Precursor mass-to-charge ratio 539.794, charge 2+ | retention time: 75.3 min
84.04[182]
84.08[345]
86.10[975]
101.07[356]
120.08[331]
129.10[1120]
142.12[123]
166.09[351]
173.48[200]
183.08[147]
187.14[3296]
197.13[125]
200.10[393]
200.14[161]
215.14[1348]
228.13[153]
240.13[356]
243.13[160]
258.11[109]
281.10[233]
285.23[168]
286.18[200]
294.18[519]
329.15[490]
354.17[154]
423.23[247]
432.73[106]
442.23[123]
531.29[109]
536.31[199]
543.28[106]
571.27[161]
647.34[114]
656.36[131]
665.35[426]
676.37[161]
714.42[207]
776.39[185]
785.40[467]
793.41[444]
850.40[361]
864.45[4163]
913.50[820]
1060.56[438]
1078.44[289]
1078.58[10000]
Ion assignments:
* 166.09 = y1 +F
* 294.18 = y2 +K
* 423.23 = y3 +E
* 536.31 = y4 +L
* 665.35 = y5 +E
* 793.41 = y6 +Q
* 864.45 = y7 +A
* 432.73 = y7²⁺
* 215.14 = b2 +TL
* 286.18 = b3 +A
* 543.28 = b5 +QE
* 656.36 = b6 +L
* 785.40 = b7 +E
* 913.50 = b8 +K
* 647.34 = y5-H2O
* 776.39 = y6-NH3
* 197.13 = b2-H2O
* 187.14 = a2
* 531.29 = parent-NH3²⁺
* 1078.58 = parent
* 200.10 = int. AQ
* 243.13 = int. EL
* 258.11 = int. QE
* 329.15 = int. AQE
* 442.23 = int. LAQE
* 84.04 = immonium E-H2O
* 84.08 = immonium K-NH3
* 86.10 = immonium L/I
* 101.07 = immonium Q
* 120.08 = immonium F
Candidates:
#1 TLAQELEKF (99%)
Share of listed intensity explained: 86%
Organism: Homo sapiens
Measured neutral mass: 1077.573 Da
Residues the ladder does not order: T1-L2

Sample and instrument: Sampled organism(s): Homo sapiens. Recorded for this sample: run type: fraction series; strain: SK-N-MC expressing HLA-A*02:01; material: cells; health: Ewing sarcoma; treatment: untreated; extract: HLA class I peptides (bb7.2 immunoprecipitation); fraction: 1. Enzyme: none (no digestion step). The peptides were measured on Orbitrap Fusion.